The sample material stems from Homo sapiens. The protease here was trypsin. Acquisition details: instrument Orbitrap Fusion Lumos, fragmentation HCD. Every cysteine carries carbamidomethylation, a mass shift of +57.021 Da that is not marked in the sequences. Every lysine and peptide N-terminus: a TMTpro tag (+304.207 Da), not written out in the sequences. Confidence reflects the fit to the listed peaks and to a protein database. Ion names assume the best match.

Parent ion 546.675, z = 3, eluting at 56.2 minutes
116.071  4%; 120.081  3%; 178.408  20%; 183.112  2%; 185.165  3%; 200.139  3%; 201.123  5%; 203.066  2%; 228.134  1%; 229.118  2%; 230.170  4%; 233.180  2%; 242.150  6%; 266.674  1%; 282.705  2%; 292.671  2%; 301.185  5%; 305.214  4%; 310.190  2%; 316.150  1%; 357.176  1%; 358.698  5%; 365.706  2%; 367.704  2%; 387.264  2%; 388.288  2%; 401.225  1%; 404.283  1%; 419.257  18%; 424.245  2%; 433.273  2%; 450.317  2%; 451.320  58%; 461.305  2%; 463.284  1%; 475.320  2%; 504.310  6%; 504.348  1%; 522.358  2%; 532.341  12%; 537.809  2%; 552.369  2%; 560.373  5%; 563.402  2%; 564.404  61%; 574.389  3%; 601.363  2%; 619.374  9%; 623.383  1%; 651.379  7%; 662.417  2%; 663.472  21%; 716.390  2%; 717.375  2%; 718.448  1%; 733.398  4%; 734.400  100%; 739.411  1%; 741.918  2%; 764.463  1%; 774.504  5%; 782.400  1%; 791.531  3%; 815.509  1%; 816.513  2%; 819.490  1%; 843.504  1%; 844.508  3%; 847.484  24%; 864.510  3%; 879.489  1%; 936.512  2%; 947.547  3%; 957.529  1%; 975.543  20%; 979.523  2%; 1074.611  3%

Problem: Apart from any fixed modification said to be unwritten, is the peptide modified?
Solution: No modifications to list.

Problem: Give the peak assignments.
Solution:
  734.400 b4
  564.404 y2
  451.320 y1
  847.484 b5
  663.472 y3
  975.543 b6
  419.257 b1
  532.341 b2
  619.374 b3
  242.150 int(LQ)
  774.504 y4-NH3
  201.123 int(LS)
  305.214 cleaved tag
  791.531 y4
  1074.611 b7
  947.547 a6
  200.139 int(QV-CO)
  716.390 b4-H2O
  282.705 y2 2+
  183.112 int(LS-H2O)
  601.363 b3-H2O
  229.118 int(DL)
  203.066 int(SD)
  717.375 b4-NH3
  228.134 int(QV)
  819.490 a5
  504.348 a2
  316.150 int(LSD)
  357.176 int(DLQ)
  957.529 b6-H2O

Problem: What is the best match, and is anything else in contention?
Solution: NLSDLQVIK
Reliability: 0.99